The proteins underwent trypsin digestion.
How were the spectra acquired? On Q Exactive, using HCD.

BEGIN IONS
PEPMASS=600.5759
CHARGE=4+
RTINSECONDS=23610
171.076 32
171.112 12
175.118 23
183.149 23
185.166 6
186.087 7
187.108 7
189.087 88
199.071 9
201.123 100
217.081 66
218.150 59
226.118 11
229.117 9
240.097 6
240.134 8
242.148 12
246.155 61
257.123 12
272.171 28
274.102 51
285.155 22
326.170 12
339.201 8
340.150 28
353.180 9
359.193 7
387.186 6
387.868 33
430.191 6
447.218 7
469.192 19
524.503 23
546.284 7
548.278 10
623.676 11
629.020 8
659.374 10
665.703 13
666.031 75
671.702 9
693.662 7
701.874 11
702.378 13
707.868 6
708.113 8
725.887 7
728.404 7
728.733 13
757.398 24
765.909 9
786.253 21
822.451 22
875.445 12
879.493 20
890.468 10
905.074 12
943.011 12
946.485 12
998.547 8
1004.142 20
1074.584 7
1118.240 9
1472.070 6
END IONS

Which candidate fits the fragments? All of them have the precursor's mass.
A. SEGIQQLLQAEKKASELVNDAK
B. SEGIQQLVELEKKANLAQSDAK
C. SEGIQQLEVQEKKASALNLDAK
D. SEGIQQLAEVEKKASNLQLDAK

Candidate A, SEGIQQLLQAEKKASELVNDAK. b and y ions that find a matching peak: 17 for A, 10 for B, 9 for C and 9 for D.

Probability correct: 99%
Fragment matches: 201.12 y2-NH3 | 189.09 a2 | 217.08 b2 | 218.15 y2 | 274.10 b3 | 757.40 y14-NH3^2 | 822.45 y15^2 | 728.73 y20^3+i | 702.38 y13^2+i | 171.11 internal GI | 946.49 y9 | 943.01 y17^2 | 257.12 internal QQ | 242.15 internal IQ | 875.45 y8 | 701.87 y13^2 | 659.37 y6 | 671.70 y18^3 | 199.07 b2-H2O | 765.91 y14^2 | 629.02 y17^3 | 998.55 y18-NH3^2 | 728.40 y20^3 | 1074.58 y10 | 546.28 y5 | 359.19 a4 | 447.22 y4 | 387.19 b4 | 430.19 y4-NH3